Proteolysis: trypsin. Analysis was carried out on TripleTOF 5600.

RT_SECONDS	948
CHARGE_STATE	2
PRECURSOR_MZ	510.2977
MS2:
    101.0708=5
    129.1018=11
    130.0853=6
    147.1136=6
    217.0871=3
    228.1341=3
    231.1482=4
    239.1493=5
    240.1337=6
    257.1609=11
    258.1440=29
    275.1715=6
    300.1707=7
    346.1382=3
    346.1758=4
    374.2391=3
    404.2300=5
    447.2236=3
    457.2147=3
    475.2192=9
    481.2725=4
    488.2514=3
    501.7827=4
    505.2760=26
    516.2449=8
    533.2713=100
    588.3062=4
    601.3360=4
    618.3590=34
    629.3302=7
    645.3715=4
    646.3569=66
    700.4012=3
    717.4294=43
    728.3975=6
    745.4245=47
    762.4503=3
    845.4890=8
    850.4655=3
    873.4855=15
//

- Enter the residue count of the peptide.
  8 amino acid residues.

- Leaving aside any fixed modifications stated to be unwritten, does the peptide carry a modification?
  No modification to report.

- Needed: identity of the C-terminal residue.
  Residue: lysine (K).

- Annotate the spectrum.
  147.1136 → y1 +K
275.1715 → y2 +Q
374.2391 → y3 +V
533.2713 → b4
646.3569 → b5 +L
745.4245 → b6 +V
873.4855 → b7 +Q
129.1018 → y1-H2O
130.0853 → y1-NH3
257.1609 → y2-H2O
258.1440 → y2-NH3
516.2449 → b4-NH3
629.3302 → b5-NH3
728.3975 → b6-NH3
505.2760 → a4
618.3590 → a5
717.4294 → a6
845.4890 → a7
501.7827 → prec-NH3++
228.1341 → int(VQ)
404.2300 → int(FKQ)
101.0708 → imm(Q)

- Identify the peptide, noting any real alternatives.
  #1 EFKQLVQK (prob. 0.98)